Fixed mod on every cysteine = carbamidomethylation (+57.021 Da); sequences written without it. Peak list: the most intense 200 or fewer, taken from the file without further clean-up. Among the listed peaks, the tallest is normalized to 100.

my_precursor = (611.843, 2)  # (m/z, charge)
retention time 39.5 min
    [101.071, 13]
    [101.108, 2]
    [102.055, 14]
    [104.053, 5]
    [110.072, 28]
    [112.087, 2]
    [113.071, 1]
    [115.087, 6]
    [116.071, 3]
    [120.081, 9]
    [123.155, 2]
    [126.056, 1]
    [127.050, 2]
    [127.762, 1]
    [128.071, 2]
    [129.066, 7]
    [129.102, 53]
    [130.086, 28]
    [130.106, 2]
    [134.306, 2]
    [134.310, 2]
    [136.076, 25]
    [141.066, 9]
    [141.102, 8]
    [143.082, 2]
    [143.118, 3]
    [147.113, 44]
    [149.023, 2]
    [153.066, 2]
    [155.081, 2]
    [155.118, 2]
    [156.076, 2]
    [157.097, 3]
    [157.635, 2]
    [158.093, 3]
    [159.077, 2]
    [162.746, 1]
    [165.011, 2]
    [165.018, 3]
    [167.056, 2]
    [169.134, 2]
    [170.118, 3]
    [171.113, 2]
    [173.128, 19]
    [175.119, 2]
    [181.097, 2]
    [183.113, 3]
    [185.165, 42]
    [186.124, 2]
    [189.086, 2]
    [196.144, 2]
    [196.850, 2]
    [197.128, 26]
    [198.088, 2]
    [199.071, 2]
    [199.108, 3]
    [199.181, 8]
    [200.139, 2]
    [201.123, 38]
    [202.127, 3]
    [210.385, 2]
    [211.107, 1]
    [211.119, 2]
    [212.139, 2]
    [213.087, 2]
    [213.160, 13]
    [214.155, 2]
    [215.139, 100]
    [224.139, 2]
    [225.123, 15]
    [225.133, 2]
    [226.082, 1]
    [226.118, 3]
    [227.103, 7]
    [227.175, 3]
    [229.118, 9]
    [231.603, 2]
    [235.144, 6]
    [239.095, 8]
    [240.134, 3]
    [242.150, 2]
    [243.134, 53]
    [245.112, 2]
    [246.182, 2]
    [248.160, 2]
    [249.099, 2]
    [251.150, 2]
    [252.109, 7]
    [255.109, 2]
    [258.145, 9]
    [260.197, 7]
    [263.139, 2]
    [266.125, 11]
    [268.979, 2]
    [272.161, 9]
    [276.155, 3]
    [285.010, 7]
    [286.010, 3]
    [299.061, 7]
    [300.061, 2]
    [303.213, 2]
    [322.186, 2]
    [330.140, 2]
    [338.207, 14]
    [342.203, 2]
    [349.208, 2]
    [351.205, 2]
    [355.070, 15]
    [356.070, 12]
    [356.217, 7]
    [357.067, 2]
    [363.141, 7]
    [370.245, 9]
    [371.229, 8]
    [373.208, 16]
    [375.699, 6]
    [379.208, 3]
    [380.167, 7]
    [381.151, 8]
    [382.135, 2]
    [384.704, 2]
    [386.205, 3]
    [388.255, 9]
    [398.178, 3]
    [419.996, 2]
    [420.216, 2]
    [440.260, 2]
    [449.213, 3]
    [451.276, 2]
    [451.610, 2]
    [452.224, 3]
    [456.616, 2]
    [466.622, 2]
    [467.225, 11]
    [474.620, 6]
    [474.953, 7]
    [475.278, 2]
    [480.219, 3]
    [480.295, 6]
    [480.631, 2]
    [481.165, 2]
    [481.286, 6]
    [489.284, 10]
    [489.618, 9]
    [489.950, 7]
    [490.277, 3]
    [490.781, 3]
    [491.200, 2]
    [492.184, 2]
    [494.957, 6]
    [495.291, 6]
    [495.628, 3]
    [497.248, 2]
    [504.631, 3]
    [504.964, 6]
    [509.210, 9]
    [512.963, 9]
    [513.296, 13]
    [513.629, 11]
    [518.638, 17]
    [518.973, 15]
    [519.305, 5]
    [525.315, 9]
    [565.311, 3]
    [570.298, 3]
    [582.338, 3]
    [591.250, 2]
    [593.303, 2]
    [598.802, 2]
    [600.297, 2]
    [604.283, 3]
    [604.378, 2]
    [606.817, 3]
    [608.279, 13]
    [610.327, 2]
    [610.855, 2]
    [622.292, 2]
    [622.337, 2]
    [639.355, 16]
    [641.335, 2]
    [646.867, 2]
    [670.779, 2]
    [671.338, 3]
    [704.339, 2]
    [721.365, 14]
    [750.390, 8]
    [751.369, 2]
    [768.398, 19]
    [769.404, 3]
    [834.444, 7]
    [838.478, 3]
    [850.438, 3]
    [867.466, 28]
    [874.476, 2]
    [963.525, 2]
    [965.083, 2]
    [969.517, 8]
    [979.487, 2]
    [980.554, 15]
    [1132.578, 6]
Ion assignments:
147.11  y_1
260.20  y_2
388.26  y_3
525.32  y_4
639.36  y_5
768.40  y_6
384.70  y_6++
867.47  y_7
980.55  y_8
490.78  y_8++
243.13  b_2
356.22  b_3
129.10  y_1-H2O
130.09  y_1-NH3
370.25  y_3-H2O
371.23  y_3-NH3
622.34  y_5-NH3
750.39  y_6-H2O
751.37  y_6-NH3
375.70  y_6-H2O++
850.44  y_7-NH3
963.53  y_8-NH3
225.12  b_2-H2O
338.21  b_3-H2O
102.06  a_1
215.14  a_2
342.20  int(LVE)
363.14  int(ENH-H2O)
379.21  int(HQL)
380.17  int(NHQ)
381.15  int(ENH)
480.22  int(VENH)
509.21  int(ENHQ)
101.07  imm(Q)
101.11  imm(K)
110.07  imm(H)
130.11  y_1-H2O isotope
769.40  y_6 isotope
Interpretation: ELLVENHQLK - 99%
Calculated monoisotopic mass: 1221.6717 Da
Matched intensity: 42%
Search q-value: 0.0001
Source protein: Optineurin (Optn, Q8K3K8)
Location: 46-55
Protein's organism: Mus musculus

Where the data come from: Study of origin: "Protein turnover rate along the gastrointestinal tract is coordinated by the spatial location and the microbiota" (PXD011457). Organism(s): Mus musculus. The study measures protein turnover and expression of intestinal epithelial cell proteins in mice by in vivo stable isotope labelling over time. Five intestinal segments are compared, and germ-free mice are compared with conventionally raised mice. Sample conditions: fraction: SAX fraction pH 11. Proteins were proteolysed with trypsin. Dissociation method: HCD.